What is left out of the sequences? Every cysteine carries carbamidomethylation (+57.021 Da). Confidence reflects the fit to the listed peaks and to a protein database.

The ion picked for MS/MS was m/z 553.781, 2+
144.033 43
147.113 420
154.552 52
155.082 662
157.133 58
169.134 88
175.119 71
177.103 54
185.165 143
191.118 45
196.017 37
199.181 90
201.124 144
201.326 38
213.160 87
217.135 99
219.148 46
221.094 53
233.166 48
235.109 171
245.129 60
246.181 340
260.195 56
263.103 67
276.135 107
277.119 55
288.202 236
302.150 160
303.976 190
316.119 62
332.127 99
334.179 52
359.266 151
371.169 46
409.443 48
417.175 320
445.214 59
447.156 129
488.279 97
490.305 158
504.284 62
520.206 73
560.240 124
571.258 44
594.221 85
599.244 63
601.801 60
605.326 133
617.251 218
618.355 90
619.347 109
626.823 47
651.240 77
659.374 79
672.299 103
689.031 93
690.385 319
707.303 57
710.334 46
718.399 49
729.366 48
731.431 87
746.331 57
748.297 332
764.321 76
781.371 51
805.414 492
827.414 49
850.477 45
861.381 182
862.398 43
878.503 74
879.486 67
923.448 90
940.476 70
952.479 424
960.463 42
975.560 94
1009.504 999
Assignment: PGFDAEMIVK
How sure: 99%
Theoretical neutral mass: 1105.5478 Da
Bond coverage: 9 of 9
Protein: Peptidyl-prolyl cis-trans isomerase FKBP9 (FKBP9, Q2KJC8)
Residues the ladder does not order: none
Annotation: 1009.504 [y9], 155.082 [b2], 805.414 [y7], 952.479 [y8], 147.113 [y1], 246.181 [y2], 748.297 [b7], 417.175 [b4], 690.385 [y6], 617.251 [b6], 861.381 [b8], 235.109 [internal-FD-CO], 302.150 [b3], 490.305 [y4], 359.266 [y3], 185.165 [internal-IV-CO], 447.156 [internal-DAEM], 619.347 [y5], 332.127 [internal-AEM], 213.160 [internal-IV], 263.103 [internal-FD], 599.244 [b6-H2O], 445.214 [internal-AEMI]

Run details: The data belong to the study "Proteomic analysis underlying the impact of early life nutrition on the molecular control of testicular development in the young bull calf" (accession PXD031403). Species of origin: Bos taurus. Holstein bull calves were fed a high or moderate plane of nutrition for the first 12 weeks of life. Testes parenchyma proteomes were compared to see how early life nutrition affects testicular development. Conditions of this sample: material: testes parenchyma. The digestion used trypsin. Fragment spectra were generated by HCD and measured on Q Exactive.